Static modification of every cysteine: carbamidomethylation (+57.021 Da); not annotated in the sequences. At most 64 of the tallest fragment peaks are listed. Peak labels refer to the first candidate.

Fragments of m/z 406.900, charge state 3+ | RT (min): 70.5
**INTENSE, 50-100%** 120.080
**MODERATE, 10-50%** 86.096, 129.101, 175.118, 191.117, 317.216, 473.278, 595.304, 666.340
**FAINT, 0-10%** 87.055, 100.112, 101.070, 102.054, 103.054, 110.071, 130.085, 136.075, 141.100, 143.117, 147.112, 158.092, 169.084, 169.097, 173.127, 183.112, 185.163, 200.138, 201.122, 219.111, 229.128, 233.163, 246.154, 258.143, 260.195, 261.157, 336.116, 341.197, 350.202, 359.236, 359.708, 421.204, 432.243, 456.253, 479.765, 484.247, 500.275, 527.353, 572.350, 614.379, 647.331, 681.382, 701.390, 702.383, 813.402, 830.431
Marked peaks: 120.08 [Imm-F] | 86.10 [Imm-L/I] | 175.12 [y_1] | 473.28 [y_4] | 246.15 [y_2] | 359.24 [y_3] | 233.16 [a_2] | 830.43 [y_7] | 102.05 [Imm-E] | 456.25 [y_4-NH3] | 647.33 [b_5] | 87.06 [Imm-N] | 701.39 [y_6] | 813.40 [y_7-NH3] | 158.09 [y_1-NH3] | 572.35 [y_5] | 479.77 [y_8^2] | 261.16 [b_2] | 229.13 [y_2-NH3] | 258.14 [int. KE]
Potential peptides:
#1 FLKEEVNIAR (very strong)
Modified residues: none
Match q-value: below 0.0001
Species: Mus musculus
Neutral mass: 1217.678 Da
Residues the ladder does not order: F1-L2
Looks chimeric with: FAYDGLK/2 at m/z 407.21, with 147.11 [y_1] | 219.11 [b_2] | 260.20 [y_2] | 317.22 [y_3] | 432.24 [y_4] | 595.30 [y_5] | 666.34 [y_6]

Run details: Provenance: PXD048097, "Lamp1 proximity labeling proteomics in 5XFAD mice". The material is from Mus musculus. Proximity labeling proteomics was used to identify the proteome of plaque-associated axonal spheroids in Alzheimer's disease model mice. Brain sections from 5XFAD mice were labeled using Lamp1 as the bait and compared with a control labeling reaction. Proteins were subjected to digestion with trypsin. Instrument: Q Exactive (fragmentation by HCD).